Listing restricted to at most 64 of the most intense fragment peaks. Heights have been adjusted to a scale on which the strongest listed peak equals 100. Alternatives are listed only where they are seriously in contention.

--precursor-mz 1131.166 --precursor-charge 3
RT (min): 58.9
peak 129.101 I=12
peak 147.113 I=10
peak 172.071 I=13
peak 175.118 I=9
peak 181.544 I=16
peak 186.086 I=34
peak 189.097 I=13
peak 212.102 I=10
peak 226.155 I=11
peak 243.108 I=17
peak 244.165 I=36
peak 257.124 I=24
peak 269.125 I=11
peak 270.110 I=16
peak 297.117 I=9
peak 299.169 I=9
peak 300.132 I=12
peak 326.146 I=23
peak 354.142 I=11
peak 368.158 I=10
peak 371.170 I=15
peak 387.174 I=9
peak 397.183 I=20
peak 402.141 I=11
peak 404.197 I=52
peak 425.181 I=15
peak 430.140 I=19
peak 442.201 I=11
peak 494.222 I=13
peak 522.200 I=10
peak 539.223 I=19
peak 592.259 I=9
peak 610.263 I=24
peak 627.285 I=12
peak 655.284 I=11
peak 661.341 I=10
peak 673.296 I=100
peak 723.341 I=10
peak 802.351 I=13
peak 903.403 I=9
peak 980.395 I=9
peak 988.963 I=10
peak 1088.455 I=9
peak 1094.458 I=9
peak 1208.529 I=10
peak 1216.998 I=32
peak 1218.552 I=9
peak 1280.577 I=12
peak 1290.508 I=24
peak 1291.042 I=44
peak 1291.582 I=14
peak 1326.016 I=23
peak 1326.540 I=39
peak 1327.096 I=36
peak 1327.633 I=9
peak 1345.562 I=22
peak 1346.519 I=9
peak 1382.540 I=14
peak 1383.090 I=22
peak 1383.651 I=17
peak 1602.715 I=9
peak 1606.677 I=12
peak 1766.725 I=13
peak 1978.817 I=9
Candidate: GGGQAANALAFGNSWQ[+0.9840]EETRPGC[+57.0215]GATEPGDC[+57.0215]PK
Confidence in the match: tentative
Also possible: GGGQAANALAFGN[+0.9840]SWQEETRPGC[+57.0215]GATEPGDC[+57.0215]PK, speculative
Same sequence; the site is what is uncertain.
Protein match: IgGFc-binding protein (FCGBP, Q9Y6R7)
Protein's organism: Homo sapiens
Observed mass: 3390.476 Da
Interpreted peaks for the first candidate: y1-H2O = 129.10, y1 = 147.11, b3 = 172.07, internal-GQ = 186.09, y2-H2O = 226.16, internal-GGQ = 243.11, y2 = 244.17, internal-GQA = 257.12, internal-PGD = 270.11, internal-NAL = 299.17, b4 = 300.13, b5-NH3 = 354.14, b5 = 371.17, y3-NH3 = 387.17, y3 = 404.20, b6-NH3 = 425.18, internal-PGDC[+57.0215] = 430.14, b6 = 442.20, b7-NH3 = 539.22, b8-NH3 = 610.26, b8 = 627.29, y6-H2O = 655.28, y6 = 673.30, b9-NH3 = 723.34, y7 = 802.35, y8 = 903.40, y19++ = 1088.46, y23++ = 1291.04, y24++ = 1326.54, y13 = 1345.56, y25++ = 1383.09, y15 = 1602.72

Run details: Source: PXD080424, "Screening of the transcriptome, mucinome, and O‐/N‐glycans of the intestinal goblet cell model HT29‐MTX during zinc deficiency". Taxonomy: Homo sapiens. Digestion protease: trypsin. Spectra from Orbitrap Eclipse, fragmentation method HCD.